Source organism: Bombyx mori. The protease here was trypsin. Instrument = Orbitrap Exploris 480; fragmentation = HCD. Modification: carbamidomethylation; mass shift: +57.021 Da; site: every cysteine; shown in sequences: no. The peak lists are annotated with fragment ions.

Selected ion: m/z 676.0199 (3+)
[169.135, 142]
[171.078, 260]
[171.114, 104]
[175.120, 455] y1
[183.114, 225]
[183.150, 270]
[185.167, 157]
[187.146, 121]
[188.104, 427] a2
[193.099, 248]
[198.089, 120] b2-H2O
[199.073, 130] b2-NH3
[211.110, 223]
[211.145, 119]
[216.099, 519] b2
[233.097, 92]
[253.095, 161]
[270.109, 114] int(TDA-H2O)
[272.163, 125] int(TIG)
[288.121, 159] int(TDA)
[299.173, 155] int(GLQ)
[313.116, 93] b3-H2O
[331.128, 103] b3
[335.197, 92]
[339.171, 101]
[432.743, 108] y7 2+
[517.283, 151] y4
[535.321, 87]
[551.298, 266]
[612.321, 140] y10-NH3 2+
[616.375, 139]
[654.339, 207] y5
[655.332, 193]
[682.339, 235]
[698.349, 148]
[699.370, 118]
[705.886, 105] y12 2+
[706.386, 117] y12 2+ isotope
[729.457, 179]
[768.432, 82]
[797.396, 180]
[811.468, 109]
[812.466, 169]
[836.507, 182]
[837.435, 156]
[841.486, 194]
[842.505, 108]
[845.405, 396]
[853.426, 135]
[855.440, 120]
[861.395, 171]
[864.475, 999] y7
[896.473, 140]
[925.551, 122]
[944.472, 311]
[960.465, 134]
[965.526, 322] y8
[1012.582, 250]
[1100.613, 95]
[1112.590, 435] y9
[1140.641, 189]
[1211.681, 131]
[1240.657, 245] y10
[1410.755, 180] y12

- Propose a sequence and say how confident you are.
  1. NTDATIGLQFTPLHNIDR | 0.99